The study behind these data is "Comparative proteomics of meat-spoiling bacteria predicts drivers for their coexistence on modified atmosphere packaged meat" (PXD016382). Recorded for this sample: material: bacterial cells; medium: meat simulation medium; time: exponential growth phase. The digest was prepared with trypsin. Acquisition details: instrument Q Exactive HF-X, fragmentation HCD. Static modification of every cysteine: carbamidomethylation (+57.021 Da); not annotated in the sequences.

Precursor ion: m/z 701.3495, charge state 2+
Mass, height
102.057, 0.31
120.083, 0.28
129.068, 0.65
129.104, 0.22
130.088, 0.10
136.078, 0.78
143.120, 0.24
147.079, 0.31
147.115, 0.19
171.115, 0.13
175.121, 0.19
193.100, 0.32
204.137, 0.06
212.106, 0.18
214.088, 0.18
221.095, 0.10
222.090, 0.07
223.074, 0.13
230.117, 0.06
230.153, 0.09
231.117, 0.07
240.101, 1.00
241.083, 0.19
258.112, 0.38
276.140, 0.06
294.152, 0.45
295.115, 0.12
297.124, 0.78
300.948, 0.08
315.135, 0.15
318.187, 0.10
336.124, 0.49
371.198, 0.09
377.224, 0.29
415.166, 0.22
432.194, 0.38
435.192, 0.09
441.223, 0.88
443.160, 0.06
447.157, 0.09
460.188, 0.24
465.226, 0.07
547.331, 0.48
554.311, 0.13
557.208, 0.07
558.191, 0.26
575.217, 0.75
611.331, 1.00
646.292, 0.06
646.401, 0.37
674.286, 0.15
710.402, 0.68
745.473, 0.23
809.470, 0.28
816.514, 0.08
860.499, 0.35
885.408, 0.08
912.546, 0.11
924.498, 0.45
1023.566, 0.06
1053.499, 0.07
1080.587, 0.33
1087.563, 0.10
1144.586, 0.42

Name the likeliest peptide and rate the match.
EQGYDVVGIFM(ox)K (prob. 0.99)

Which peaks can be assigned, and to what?
102.06 -> a1, 120.08 -> imm F, 129.10 -> y1-H2O, 130.09 -> y1-NH3, 136.08 -> imm Y, 143.12 -> internal-GI-CO, 147.12 -> y1, 171.12 -> internal-GI, 193.10 -> internal-GY-CO, 221.10 -> internal-GY, 230.12 -> a2, 230.15 -> y2-CH4SO, 240.10 -> b2-H2O, 241.08 -> b2-NH3, 258.11 -> b2, 276.14 -> y2-H2O, 294.15 -> y2, 295.12 -> internal-FM(ox), 297.12 -> b3-H2O, 315.14 -> b3, 318.19 -> internal-GIF, 336.12 -> internal-GYD, 371.20 -> internal-DVVG, 377.22 -> y3-CH4SO, 435.19 -> internal-GYDV, 441.22 -> y3, 460.19 -> b4-H2O, 465.23 -> internal-GIFM(ox), 547.33 -> y5-CH4SO, 554.31 -> y4, 575.22 -> b5-H2O, 611.33 -> y5, 646.40 -> y6-CH4SO, 674.29 -> b6-H2O, 710.40 -> y6, 745.47 -> y7-CH4SO, 809.47 -> y7, 860.50 -> y8-CH4SO, 924.50 -> y8, 1023.57 -> y9-CH4SO, 1080.59 -> y10-CH4SO, 1087.56 -> y9, 1144.59 -> y10

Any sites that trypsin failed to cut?
None.

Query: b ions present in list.
b2 and b3.

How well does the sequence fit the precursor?
Theoretical m/z 701.3396; mass error +14.1 ppm.

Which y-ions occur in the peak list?
y1, y2, y3, y4, y5, y6, y7, y8, y9 and y10.